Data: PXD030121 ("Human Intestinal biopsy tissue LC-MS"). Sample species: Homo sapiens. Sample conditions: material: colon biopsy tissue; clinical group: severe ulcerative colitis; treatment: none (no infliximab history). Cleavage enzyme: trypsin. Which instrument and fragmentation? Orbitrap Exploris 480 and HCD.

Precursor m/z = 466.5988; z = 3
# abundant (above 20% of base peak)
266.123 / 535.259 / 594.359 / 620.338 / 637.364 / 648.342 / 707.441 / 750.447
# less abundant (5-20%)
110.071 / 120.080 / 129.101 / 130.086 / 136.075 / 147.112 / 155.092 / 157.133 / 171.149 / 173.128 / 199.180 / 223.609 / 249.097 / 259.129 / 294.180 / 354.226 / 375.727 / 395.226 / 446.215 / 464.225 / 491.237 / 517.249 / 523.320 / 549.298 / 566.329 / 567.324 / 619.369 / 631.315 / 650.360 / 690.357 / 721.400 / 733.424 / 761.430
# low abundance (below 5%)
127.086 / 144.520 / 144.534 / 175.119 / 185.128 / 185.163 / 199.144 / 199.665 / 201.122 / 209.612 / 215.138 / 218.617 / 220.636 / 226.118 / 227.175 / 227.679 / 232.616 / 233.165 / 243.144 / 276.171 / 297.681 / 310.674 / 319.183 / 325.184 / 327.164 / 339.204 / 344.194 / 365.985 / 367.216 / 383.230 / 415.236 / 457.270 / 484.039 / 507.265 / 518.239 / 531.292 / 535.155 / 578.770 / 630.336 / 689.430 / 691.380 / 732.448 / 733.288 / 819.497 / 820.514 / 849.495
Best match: HQPTAIIAK(+43.01)TFK (confidence 0.90)
PTMs: carbamylation on K9 | Formula: C64H104N18O17 | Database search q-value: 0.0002 | Protein: Transketolase (TKT, P29401) | Protein positions: 233-244 | Observed mass: 1396.775 Da
Peak assignments:
110.07	immonium H
120.08	immonium F
129.10	y1-H2O
130.09	y1-NH3
147.11	y1
157.13	internal AI-CO
185.13	internal AI
199.18	internal II-CO
223.61	b4-H2O++
226.12	internal QP
227.18	internal II
232.62	b4++
243.14	internal AK(+43.01)
249.10	b2-NH3
259.13	b5-H2O++
266.12	b2
276.17	y2-H2O
294.18	y2
310.67	y5-NH3++
319.18	y5++
327.16	internal QPT
344.19	internal AK(+43.01)T
367.22	y6-NH3++
375.73	y6++
383.23	internal PTAI
395.23	y3
446.22	b4-H2O
464.23	b4
507.27	a5
517.25	b5-H2O
518.24	b5-NH3
535.26	b5
549.30	y4-NH3
566.33	y4
620.34	y5-NH3
630.34	b6-H2O
631.32	b6-NH3
637.36	y5
648.34	b6
733.42	y6-NH3
750.45	y6
761.43	b7